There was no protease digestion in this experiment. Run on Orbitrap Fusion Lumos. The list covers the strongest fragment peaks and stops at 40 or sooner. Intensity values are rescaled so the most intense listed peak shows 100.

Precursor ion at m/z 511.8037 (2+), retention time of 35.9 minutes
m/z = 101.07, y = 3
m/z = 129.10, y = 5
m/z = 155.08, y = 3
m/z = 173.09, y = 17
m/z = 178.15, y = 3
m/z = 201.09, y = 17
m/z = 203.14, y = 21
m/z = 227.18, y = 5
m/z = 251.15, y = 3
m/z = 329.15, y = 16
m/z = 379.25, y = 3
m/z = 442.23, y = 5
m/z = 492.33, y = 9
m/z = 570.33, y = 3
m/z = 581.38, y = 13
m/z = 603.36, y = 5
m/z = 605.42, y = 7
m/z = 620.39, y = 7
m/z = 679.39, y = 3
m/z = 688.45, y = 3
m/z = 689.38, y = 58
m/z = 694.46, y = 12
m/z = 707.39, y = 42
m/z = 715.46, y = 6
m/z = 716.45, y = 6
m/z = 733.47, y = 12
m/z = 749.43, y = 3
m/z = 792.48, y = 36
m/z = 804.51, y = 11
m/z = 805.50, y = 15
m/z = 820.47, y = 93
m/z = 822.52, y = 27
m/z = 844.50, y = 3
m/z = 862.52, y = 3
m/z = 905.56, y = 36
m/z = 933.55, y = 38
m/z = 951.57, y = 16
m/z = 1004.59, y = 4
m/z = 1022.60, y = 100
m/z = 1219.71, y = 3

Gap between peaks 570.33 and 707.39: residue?
The two peaks differ by 137.06; this matches histidine (H), residue mass 137.06.

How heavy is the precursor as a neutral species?
Result 1021.593 Da; calc: (m/z − 1.00728) × 2.

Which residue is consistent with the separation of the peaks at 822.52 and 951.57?
The distance between the peaks is 129.05, which fits the residue mass of glutamate (E), 129.04.

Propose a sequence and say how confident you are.
1. AEQIKHILA [near certain]

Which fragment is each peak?
imm(Q) at 101.07, a2 at 173.09, b2 at 201.09, y2 at 203.14, internal IL at 227.18, internal HI at 251.15, b3 at 329.15, internal IKH at 379.25, b4 at 442.23, internal IKHI at 492.33, b5 at 570.33, y5 at 581.38, a6 at 679.39, b6-H2O at 689.38, y6 at 694.46, b6 at 707.39, a7 at 792.48, y7-NH3 at 805.50, b7 at 820.47, y7 at 822.52, a8 at 905.56, b8 at 933.55, y8 at 951.57, parent at 1022.60